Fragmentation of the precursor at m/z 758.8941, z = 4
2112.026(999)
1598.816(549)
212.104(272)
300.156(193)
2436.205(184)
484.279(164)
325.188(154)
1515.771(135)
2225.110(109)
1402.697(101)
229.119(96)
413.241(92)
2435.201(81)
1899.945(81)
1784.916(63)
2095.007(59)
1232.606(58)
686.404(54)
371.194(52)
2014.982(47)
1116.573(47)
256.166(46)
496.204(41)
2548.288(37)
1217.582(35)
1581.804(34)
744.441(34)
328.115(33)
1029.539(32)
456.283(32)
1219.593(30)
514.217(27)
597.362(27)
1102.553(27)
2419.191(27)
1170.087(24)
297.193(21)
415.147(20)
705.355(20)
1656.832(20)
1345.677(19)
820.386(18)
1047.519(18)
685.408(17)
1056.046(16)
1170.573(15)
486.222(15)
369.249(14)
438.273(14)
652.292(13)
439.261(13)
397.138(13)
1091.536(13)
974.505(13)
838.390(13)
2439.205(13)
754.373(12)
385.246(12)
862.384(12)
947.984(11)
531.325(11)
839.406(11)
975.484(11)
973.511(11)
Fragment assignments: 531.33 -> y4 | 744.44 -> y6 | 973.51 -> y8 | 1102.55 -> y9 | 1217.58 -> y10 | 1345.68 -> y11 | 1402.70 -> y12 | 1598.82 -> y14 | 1784.92 -> y16 | 1899.95 -> y17 | 2014.98 -> y18 | 2112.03 -> y19 | 2225.11 -> y20 | 1170.09 -> y21^2 | 2436.21 -> y22 | 229.12 -> b2 | 300.16 -> b3 | 413.24 -> b4 | 484.28 -> b5 | 597.36 -> b6 | 1581.80 -> y14-NH3 | 2095.01 -> y19-NH3 | 1047.52 -> y19-H2O^2 | 2419.19 -> y22-NH3 | 385.25 -> a4 | 456.28 -> a5 | 212.10 -> internal PN | 256.17 -> internal ALA | 325.19 -> internal IPN | 328.12 -> internal PDD | 369.25 -> internal IALA | 415.15 -> internal PDDS | 438.27 -> internal IPNI | 514.22 -> internal PDDSV | 652.29 -> internal PNIPDD
Putative peptide: DIALAIPNIPDDSVPVGKDENDNVEVKR 99%
Modified residues: none
Formula: C130H214N36O47
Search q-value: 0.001
Protein: Serine--tRNA ligase (serS, A0A7H8UIK7)
Residues: 98-125
Protein's organism: Enterobacter cloacae
Neutral mass: 3031.547 Da

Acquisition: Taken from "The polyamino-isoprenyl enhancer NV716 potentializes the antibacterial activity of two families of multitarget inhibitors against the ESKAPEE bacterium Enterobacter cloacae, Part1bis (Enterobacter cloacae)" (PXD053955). The biological material was derived from Enterobacter cloacae. Conditions of this sample: strain: ATCC 23355; material: cell lysate; extract: streptavidin enrichment of click-labelled proteins. The protein sample was treated with trypsin for digestion. Instrument = Q Exactive Plus. Charge deconvolution was applied to those fragments whose charge was readable.